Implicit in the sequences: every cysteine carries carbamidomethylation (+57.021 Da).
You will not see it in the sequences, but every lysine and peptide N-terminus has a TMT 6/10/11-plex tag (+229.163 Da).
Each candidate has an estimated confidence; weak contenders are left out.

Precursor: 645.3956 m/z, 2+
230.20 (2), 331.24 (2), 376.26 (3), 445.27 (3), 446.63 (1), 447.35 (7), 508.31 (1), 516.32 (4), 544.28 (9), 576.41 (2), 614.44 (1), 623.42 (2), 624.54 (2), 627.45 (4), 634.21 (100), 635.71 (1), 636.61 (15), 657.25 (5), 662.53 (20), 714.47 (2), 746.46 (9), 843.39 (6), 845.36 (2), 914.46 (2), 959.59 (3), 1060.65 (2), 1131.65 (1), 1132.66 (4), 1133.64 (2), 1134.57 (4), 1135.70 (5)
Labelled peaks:
y1 376.26
y2 447.35
y3 576.41
y5 746.46
y7 959.59
b1 331.24
b2 445.27
b3 544.28
b5 714.47
b6 843.39
b7 914.46
a3 516.32
parent-H2O^2 636.61
Peptide: TNVLGEAK (0.99)
Mods: only the fixed ones | Elemental formula: C51[13C]8H102N12[15N]2O17 | Theoretical neutral mass: 1288.7756 Da | Share of listed intensity explained: 29% | Bond coverage: 6 of 7 | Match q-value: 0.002 | From protein: Immunoglobulin G-binding protein A (spa, P38507) | Location: 137-144 | Order not fixed by the main ion series: L4-G5

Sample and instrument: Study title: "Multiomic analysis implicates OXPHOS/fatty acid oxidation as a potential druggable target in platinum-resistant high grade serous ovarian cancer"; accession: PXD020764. Taxonomy: Homo sapiens. Sample conditions: material: cells; health: high grade serous ovarian cancer; extract: acetyl-lysine peptide enrichment (acetylome); multiplexed conditions: cell line pairs (platinum-sensitive and resistant), carboplatin 8 h, 24 h or vehicle, plus bridge channel. enzyme=trypsin. Fragmentation: CID; instrument: Orbitrap Fusion. MS2 resolution: low (0.5 m/z tolerance).